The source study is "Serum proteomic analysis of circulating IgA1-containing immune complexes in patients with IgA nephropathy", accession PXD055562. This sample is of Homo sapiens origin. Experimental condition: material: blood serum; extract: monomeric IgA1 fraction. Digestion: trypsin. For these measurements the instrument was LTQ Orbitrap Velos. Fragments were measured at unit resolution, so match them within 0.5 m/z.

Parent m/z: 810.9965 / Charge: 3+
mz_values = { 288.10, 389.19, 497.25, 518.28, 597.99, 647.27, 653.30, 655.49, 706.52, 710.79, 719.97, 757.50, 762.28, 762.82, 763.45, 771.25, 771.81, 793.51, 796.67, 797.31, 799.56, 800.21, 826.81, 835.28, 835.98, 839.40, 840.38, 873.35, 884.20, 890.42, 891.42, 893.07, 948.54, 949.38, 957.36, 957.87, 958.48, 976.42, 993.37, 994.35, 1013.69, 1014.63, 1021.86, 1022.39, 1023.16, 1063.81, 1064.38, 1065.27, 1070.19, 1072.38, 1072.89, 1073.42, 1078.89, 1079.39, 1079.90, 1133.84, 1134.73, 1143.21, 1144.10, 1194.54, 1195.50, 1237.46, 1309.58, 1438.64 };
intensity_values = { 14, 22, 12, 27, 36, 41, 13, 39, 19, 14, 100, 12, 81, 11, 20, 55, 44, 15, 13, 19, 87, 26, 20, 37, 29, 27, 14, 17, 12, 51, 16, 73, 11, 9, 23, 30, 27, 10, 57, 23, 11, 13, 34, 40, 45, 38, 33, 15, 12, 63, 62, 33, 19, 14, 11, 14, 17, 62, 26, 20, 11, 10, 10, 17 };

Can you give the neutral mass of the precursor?
Subtract 1.00728 from the m/z and multiply the result by 3: 2429.968 Da.

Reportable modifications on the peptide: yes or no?
None to report.

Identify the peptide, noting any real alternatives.
* TWVEHWPEEDECQDEENQK - 99%

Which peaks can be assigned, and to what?
b(11)++ at 719.97, y(6) at 762.28, b(14)++ at 893.07, y(17)++ at 1072.38, b(18)++ at 1143.21, y(8) at 993.37, b(12)++ at 771.25, y(7) at 890.42, y(16)++ at 1023.16, y(5) at 647.27, b(10)++ at 655.49, b(13)++ at 835.28, b(9)++ at 597.99, b(16)++ at 1021.86, b(6) at 839.40, y(4) at 518.28, y(15)++ at 958.48, y(8) isotope at 994.35, b(15)++ at 957.36, y(3) at 389.19, b(9) at 1194.54, b(13)-NH3++ or b(13)-H2O++ at 826.81, b(17)++ at 1078.89, b(11) at 1438.64, y(7)-NH3 at 873.35, y(7) isotope at 891.42, b(11)-H2O++ at 710.79, b(2) at 288.10, b(6) isotope at 840.38, b(5) at 653.30, y(13)++ at 796.67, y(8)++ at 497.25, b(15)-H2O++ at 948.54, b(9) isotope at 1195.50, y(10) at 1237.46, b(10) at 1309.58, y(8)-NH3 at 976.42